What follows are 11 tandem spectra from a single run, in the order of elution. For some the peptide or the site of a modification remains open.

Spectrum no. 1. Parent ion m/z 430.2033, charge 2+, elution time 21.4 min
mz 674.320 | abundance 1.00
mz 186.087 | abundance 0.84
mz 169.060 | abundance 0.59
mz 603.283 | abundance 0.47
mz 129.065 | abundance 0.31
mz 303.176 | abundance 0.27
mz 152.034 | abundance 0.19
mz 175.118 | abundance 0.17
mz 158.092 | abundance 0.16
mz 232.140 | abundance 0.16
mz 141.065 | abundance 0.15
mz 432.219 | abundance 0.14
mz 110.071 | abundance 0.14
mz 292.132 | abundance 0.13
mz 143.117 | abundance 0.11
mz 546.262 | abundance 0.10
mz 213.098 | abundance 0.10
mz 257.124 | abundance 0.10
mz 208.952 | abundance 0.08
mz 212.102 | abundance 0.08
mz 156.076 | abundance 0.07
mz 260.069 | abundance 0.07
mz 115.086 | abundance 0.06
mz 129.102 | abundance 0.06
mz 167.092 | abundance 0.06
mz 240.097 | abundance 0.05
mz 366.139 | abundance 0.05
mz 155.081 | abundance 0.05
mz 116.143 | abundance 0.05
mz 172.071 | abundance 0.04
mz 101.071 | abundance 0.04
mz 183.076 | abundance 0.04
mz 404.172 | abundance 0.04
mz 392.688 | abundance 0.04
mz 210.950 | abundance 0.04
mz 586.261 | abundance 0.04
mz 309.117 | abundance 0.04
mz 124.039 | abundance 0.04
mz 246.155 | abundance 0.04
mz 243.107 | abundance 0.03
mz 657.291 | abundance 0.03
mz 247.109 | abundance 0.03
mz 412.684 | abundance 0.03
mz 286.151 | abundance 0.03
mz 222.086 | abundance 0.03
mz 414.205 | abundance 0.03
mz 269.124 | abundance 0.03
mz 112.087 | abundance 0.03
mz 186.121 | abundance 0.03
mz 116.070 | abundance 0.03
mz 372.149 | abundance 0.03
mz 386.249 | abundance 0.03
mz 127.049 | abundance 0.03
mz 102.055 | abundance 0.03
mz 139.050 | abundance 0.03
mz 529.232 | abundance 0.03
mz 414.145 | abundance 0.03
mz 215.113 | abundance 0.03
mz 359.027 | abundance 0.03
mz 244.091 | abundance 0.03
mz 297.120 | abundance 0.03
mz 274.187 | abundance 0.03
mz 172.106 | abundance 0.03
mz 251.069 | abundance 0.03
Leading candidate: GQAGNEAGR (confident, 99%)
Formula: C32H54N14O14
Precursor mass error: -2.7 ppm
Bonds covered: 7 of 8
Species: Homo sapiens
Peaks accounted for:
101.071  imm Q
102.055  imm E
112.087  imm R-NH3
129.065  internal AG
158.092  a2
169.060  b2-NH3
172.071  internal GN
175.118  y1
186.087  b2
215.113  y2-NH3
232.140  y2
240.097  b3-NH3
243.107  internal AGN
244.091  internal NE
257.124  b3
286.151  y3-NH3
297.120  b4-NH3
303.176  y3
372.149  internal AGNE
392.688  y8-H2O++
414.205  y4-H2O
432.219  y4
529.232  y5-NH3
546.262  y5
586.261  y6-NH3
603.283  y6
657.291  y7-NH3
674.320  y7

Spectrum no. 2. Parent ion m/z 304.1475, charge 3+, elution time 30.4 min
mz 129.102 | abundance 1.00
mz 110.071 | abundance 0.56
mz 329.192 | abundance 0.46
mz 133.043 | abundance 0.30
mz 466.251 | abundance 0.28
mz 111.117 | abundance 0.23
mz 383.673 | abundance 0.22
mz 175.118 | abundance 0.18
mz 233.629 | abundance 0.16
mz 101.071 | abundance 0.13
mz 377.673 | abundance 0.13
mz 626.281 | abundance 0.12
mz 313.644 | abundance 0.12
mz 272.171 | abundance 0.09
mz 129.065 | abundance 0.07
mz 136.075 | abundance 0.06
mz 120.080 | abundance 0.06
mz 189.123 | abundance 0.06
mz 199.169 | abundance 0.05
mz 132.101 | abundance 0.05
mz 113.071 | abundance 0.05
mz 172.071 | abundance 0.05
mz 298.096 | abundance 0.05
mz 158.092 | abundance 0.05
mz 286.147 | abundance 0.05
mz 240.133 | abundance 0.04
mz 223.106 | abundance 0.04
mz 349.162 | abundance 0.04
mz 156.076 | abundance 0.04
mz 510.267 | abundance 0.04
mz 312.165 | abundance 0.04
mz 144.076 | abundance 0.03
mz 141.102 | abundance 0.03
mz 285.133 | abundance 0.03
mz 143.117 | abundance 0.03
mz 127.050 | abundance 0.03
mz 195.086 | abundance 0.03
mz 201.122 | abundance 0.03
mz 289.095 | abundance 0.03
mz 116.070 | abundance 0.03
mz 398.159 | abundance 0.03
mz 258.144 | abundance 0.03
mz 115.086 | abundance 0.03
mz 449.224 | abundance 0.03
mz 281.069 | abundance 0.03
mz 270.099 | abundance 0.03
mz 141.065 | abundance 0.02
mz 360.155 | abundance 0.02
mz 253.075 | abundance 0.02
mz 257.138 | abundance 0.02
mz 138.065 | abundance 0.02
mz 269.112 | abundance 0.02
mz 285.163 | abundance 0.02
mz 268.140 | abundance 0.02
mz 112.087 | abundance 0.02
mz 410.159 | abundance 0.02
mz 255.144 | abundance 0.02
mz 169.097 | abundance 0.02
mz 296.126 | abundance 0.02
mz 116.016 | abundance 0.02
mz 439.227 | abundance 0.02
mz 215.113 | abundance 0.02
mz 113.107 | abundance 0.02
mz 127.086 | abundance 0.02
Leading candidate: (cam)-VGAC(cam)HGPR (fairly confident, 90%)
Formula: C36H59N15O11S
Precursor mass error: -3.6 ppm
Bonds covered: 7 of 7
Species: Homo sapiens
Peaks accounted for:
101.071  internal GA-CO
110.071  imm H
112.087  imm R-NH3
129.065  internal GA
129.102  a1
133.043  imm C(cam)
158.092  y1-NH3
175.118  y1
195.086  internal HG
233.629  y4++
255.144  y2-NH3
270.099  internal C(cam)H-CO
272.171  y2
289.095  internal GAC(cam)
298.096  internal C(cam)H
312.165  y3-NH3
313.644  y5++
329.192  y3
349.162  y6++
377.673  y7++
449.224  y4-NH3
466.251  y4
626.281  y5

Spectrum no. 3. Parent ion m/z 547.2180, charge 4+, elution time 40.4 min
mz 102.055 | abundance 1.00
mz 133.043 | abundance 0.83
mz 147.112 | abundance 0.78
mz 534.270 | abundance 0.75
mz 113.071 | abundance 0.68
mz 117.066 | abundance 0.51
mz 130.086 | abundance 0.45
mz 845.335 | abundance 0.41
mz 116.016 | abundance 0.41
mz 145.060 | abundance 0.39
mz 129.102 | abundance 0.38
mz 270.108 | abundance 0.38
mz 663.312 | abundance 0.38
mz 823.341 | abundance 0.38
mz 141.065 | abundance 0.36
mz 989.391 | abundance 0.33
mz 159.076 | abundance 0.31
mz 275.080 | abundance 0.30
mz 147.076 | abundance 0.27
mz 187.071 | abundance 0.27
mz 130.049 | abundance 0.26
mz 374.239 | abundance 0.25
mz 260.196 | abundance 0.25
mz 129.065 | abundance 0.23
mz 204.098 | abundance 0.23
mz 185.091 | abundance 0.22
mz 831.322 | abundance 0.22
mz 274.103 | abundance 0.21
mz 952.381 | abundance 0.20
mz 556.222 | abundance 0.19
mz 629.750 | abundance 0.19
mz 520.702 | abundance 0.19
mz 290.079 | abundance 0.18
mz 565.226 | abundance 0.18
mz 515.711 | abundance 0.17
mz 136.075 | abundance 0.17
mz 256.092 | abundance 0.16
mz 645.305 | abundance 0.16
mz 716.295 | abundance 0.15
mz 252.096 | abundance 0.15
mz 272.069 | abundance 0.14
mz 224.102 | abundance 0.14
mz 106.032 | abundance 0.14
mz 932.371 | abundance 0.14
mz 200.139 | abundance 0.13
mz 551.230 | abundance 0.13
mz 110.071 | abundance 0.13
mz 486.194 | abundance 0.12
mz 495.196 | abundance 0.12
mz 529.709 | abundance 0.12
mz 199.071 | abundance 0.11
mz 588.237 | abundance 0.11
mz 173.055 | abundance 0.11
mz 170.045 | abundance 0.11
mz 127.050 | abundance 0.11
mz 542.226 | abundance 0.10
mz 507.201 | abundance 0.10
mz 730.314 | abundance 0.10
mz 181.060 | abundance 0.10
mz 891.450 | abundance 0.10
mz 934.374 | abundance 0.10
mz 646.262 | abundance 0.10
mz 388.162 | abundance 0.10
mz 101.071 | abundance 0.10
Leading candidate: no confident match

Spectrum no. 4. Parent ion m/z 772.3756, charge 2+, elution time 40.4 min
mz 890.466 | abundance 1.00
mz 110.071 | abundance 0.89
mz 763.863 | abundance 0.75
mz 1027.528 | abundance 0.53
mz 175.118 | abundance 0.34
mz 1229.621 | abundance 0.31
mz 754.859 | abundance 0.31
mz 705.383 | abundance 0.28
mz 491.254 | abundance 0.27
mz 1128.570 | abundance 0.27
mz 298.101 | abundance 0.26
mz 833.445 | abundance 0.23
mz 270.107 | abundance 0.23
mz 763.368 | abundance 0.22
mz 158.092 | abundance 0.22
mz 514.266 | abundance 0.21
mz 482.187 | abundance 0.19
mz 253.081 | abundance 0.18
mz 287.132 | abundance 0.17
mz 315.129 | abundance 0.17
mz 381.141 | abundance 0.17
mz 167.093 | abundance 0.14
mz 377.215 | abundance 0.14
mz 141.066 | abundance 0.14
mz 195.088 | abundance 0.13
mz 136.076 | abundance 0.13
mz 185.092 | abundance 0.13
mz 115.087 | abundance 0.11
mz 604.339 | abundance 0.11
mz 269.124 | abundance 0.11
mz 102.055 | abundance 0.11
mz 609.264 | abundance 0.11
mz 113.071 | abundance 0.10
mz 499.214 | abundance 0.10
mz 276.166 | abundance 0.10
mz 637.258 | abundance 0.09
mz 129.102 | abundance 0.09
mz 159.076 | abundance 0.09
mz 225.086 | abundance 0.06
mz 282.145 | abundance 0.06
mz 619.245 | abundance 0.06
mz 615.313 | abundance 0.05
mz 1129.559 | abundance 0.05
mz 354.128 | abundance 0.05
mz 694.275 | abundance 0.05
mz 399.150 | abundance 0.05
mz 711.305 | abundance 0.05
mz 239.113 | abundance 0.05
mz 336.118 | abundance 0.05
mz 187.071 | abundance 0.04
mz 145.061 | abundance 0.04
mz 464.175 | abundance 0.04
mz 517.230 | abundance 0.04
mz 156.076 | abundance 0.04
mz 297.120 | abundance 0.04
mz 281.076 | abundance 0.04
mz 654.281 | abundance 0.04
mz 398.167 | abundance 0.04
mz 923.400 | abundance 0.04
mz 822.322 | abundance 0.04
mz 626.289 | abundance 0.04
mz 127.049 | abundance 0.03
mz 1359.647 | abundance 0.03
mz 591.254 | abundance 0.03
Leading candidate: QE(cam)TTHGQTINTTR (tentative, 50%); else (cam)-QETTHGQTINTTR (doubtful, 20%)
Peaks accounted for for the leading candidate:
110.071  imm H
158.092  y1-NH3
167.093  internal HG-CO
175.118  y1
195.088  internal HG
239.113  internal TH
276.166  y2
287.132  a2
297.120  b2-H2O
298.101  b2-NH3
315.129  b2
377.215  y3
398.167  b3-H2O
399.150  b3-NH3
491.254  y4
499.214  b4-H2O
514.266  y9++
604.339  y5
615.313  y11++
626.289  a5
637.258  b5-NH3
654.281  b5
694.275  b6-NH3
705.383  y6
711.305  b6
763.368  parent-H2O++
763.863  parent-NH3++
833.445  y7
890.466  y8
1027.528  y9
1128.570  y10
1229.621  y11

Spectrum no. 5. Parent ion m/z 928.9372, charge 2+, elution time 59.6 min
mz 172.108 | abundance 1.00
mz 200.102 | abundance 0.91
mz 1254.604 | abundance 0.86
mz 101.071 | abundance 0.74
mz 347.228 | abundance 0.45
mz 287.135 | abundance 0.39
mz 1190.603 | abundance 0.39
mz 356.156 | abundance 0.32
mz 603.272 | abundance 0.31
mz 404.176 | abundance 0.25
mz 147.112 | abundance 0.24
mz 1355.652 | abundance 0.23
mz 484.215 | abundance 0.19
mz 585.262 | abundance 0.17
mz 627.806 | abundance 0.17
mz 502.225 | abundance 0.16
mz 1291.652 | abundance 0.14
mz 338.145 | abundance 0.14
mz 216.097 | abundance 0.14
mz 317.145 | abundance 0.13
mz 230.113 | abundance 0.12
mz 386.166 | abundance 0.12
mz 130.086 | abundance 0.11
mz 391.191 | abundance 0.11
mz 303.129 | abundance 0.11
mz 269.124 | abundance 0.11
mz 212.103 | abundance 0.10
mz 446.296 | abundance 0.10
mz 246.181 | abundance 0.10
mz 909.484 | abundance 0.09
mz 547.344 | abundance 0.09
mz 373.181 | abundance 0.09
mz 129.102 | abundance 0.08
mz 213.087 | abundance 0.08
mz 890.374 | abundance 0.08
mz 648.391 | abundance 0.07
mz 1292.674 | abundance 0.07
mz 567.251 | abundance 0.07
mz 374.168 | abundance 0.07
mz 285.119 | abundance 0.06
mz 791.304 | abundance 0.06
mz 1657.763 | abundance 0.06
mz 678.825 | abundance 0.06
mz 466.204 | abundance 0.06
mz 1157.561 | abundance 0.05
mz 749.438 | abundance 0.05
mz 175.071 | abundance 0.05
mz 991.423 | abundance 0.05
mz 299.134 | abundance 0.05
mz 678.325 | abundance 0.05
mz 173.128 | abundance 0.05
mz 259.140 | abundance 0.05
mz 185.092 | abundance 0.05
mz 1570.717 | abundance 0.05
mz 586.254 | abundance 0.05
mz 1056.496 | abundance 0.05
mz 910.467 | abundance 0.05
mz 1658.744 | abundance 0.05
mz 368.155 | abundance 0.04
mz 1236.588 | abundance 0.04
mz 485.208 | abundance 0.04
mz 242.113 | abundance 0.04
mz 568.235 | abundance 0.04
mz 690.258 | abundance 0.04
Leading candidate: (cam)-AASSQTPTM(ox)C(cam)TTTVTVK (leaning, 70%)
Peaks accounted for:
101.071  a1
129.102  y1-H2O
130.086  y1-NH3
147.112  y1
172.108  a2
175.071  internal SS
200.102  b2
212.103  internal QT-H2O
216.097  internal SQ
230.113  internal QT
246.181  y2
259.140  a3
269.124  b3-H2O
285.119  internal SSQ-H2O
287.135  b3
299.134  internal SQT-H2O
303.129  internal SSQ
317.145  internal SQT
347.228  y3
356.156  b4-H2O
374.168  b4
404.176  internal SSQT
446.296  y4
484.215  b5-H2O
502.225  b5
547.344  y5
585.262  b6-H2O
603.272  b6
627.806  y11++
648.391  y6
678.325  y12++
678.825  y12++ M+1
749.438  y7
1056.496  y9
1157.561  y10
1190.603  y11-CH4SO
1236.588  y11-H2O
1254.604  y11
1291.652  y12-CH4SO
1355.652  y12
1657.763  y15

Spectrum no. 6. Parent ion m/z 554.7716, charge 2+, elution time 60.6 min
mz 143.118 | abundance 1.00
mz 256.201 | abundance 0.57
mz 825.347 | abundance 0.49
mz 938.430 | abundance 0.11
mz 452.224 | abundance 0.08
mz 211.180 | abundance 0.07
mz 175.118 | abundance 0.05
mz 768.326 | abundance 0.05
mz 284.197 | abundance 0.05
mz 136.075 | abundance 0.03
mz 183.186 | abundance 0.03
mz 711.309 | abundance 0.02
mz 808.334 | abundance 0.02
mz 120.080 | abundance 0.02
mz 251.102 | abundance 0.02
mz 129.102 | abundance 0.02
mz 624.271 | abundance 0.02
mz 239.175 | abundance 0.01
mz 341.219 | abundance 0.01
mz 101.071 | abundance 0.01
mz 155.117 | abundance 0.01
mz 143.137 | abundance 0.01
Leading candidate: none found

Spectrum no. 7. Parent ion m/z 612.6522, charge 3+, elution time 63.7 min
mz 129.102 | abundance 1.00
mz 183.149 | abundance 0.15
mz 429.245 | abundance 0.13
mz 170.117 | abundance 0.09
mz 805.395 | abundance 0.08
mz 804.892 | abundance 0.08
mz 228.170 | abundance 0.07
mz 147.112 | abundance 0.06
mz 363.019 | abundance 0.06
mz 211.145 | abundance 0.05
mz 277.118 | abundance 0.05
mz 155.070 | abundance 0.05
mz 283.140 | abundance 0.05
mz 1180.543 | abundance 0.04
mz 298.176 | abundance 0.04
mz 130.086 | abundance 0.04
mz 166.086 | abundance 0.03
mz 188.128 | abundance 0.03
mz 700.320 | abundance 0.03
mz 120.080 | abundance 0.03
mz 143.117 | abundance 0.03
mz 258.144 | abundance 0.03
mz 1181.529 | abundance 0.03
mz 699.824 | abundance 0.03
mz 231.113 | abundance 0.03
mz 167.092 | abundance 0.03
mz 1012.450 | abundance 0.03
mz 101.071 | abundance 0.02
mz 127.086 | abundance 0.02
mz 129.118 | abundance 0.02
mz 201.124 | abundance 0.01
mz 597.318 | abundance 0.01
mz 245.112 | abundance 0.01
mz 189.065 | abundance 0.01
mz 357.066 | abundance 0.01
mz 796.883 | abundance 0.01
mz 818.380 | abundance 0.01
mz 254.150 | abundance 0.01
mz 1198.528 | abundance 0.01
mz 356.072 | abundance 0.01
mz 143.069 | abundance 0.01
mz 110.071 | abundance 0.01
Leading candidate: VKPISLADH(cam)C(cam)TQPGQK (tentative, 40%)
Peaks accounted for:
101.071  imm Q
110.071  imm H
129.102  y1-H2O
130.086  y1-NH3
147.112  y1
211.145  b2-NH3
228.170  b2
258.144  y2-NH3
283.140  internal QPG
298.176  internal PIS
429.245  y4
699.824  y12++
700.320  y12++ M+1
804.892  y14++
805.395  y14++ M+1
818.380  y7
1198.528  y10

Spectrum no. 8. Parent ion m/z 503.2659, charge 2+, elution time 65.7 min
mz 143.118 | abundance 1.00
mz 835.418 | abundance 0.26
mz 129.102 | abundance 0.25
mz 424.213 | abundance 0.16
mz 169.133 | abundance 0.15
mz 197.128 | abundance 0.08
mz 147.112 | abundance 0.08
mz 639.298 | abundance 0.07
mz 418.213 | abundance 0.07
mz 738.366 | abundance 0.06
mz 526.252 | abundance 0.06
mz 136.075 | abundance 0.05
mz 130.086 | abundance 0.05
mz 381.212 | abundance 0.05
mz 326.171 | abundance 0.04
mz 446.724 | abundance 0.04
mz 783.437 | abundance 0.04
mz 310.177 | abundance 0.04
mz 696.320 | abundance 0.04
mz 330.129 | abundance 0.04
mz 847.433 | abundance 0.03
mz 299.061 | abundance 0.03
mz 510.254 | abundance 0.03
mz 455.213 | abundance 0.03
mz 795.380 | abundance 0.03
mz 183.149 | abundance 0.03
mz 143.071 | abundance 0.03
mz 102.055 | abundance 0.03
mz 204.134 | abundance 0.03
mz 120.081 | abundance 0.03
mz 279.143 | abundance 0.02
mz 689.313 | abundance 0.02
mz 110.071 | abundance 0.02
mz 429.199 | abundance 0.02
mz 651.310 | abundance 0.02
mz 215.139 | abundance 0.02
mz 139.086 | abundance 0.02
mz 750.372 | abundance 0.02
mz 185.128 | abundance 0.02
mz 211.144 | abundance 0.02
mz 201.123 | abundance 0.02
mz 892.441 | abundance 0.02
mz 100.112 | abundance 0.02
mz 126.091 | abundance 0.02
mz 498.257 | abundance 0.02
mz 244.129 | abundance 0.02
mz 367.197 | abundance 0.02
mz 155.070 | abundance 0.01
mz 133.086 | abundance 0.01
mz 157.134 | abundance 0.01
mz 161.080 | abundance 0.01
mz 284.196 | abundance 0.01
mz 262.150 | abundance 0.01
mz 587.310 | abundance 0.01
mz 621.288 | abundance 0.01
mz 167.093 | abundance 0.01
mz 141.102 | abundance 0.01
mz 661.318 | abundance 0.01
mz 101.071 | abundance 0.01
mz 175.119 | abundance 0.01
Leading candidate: (cam)-LPVEEAYK (leaning, 75%)
Peaks accounted for:
102.055  imm E
129.102  y1-H2O
130.086  y1-NH3
136.075  imm Y
143.118  a1
147.112  y1
169.133  internal PV-CO
197.128  internal PV
310.177  y2
326.171  internal PVE
330.129  internal EEA
381.212  y3
418.213  y7++
429.199  internal VEEA
455.213  internal PVEE
510.254  y4
526.252  internal PVEEA
621.288  y5-H2O
639.298  y5
689.313  internal PVEEAY
738.366  y6
835.418  y7

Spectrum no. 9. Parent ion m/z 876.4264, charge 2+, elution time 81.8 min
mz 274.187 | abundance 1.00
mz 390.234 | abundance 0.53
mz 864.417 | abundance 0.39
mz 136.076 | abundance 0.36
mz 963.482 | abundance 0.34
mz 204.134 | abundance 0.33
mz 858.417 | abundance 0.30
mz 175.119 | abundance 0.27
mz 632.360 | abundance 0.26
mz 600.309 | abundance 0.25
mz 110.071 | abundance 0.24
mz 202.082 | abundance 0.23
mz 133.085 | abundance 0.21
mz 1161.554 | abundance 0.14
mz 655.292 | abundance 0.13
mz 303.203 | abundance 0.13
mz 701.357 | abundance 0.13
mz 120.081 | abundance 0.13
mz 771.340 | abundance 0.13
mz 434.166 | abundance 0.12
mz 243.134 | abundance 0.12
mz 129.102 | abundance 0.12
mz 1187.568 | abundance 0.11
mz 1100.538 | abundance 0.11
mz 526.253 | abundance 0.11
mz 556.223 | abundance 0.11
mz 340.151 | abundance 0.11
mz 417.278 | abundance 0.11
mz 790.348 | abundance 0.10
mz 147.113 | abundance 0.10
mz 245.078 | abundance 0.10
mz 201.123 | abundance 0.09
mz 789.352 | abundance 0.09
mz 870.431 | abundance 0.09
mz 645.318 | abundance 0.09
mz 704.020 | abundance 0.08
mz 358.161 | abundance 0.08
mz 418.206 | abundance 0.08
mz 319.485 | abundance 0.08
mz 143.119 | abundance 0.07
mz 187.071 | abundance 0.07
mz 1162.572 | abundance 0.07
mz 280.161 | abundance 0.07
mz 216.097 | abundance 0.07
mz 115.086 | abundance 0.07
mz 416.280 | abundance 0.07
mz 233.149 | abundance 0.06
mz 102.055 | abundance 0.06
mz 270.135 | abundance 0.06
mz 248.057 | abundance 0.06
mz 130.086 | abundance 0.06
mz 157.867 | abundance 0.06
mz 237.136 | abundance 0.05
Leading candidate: (cam)-GSYSLSHVYTPNDVR (tentative, 40%)
Peaks accounted for:
110.071  imm H
136.076  imm Y
175.119  y1
201.123  internal SL
202.082  b2
237.136  internal HV
274.187  y2
434.166  b4-H2O
526.253  b9++
600.309  y5
701.357  y6
771.340  b7-H2O
789.352  b7
864.417  y7
963.482  y8
1100.538  y9
1187.568  y10

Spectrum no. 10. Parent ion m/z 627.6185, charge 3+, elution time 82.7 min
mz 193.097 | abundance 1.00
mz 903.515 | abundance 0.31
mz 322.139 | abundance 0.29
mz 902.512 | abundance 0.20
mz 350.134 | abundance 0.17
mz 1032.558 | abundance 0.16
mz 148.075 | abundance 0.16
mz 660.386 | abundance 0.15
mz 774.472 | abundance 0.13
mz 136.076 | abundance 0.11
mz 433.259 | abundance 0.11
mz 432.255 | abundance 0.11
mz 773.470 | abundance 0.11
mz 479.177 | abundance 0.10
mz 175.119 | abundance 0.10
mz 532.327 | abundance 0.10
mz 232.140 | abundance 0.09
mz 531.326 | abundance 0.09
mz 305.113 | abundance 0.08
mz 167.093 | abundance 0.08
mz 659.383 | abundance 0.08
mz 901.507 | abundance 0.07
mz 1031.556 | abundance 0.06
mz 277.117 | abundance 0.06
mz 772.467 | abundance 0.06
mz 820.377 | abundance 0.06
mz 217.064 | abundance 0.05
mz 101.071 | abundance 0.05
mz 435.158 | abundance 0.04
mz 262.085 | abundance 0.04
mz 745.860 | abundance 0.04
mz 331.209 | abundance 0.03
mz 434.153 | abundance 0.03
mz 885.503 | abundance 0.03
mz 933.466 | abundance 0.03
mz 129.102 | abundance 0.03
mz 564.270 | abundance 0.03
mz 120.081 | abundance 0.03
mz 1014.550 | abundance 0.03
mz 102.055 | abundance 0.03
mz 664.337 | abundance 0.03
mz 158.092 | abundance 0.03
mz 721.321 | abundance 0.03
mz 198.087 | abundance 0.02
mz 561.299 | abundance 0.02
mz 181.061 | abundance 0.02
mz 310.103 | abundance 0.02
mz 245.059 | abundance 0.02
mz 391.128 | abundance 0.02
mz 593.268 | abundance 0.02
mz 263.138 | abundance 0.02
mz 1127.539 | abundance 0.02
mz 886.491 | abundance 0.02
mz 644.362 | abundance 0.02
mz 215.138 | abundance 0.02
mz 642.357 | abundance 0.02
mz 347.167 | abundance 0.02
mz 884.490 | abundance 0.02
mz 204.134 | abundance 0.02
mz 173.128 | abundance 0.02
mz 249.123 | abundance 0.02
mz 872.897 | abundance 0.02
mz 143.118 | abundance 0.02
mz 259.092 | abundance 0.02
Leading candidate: M(ox)NEYTVH(cam)LGSDTLGDR (tentative, 40%)
Peaks accounted for:
102.055  imm E
136.076  imm Y
158.092  y1-NH3
175.119  y1
198.087  b2-CH4SO
245.059  b2-NH3
262.085  b2
347.167  y3
391.128  b3
561.299  y5
564.270  y10++
664.337  y12++
745.860  y13++
820.377  y8
933.466  y9
1127.539  y10

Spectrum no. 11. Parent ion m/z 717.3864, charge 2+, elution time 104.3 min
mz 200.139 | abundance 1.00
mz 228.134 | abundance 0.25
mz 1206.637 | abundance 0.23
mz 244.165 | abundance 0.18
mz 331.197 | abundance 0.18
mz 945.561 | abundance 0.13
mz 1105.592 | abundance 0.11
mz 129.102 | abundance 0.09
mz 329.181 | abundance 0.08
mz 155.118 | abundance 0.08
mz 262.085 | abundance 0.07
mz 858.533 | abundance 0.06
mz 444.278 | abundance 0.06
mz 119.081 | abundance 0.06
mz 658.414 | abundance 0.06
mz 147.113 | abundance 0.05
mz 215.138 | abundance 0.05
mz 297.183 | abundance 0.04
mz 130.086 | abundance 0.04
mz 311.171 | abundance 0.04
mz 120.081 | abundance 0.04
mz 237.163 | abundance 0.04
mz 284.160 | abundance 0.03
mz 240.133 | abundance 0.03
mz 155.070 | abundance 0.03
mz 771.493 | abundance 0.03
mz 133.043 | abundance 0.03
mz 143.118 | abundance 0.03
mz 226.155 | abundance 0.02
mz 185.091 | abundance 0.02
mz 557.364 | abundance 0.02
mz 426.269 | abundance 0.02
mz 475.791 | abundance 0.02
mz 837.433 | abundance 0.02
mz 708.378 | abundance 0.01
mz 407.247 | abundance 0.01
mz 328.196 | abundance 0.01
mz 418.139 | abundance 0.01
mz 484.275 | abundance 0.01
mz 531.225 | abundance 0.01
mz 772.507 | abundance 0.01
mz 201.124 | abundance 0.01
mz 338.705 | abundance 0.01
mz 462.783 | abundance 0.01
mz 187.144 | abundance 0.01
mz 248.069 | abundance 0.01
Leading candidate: (cam)-GLTC(cam)SSITILSPK (leaning, 70%)
Peaks accounted for:
129.102  y1-H2O
130.086  y1-NH3
133.043  imm C(cam)
147.113  y1
185.091  internal SP
187.144  internal LT-CO
200.139  a2
201.124  internal SI
215.138  internal LT
226.155  y2-H2O
228.134  b2
244.165  y2
248.069  internal C(cam)S
262.085  internal TC(cam)
311.171  b3-H2O
329.181  b3
331.197  y3
426.269  y4-H2O
444.278  y4
557.364  y5
658.414  y6
708.378  parent-H2O++
771.493  y7
858.533  y8
945.561  y9
1105.592  y10
1206.637  y11

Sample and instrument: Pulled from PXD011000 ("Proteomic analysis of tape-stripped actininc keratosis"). Sample species: Homo sapiens. The study evaluates tape stripping of the stratum corneum as a non-invasive way to profile the skin proteome in actinic keratosis. Tape strips from lesional and normal skin of five patients were analysed by label-free LC-MS/MS, each in two technical replicate injections. The sample: material: tape-stripped skin stratum corneum; clinical group: normal skin. The enzyme used for digestion was trypsin. Instrument and fragmentation method: Q Exactive, HCD.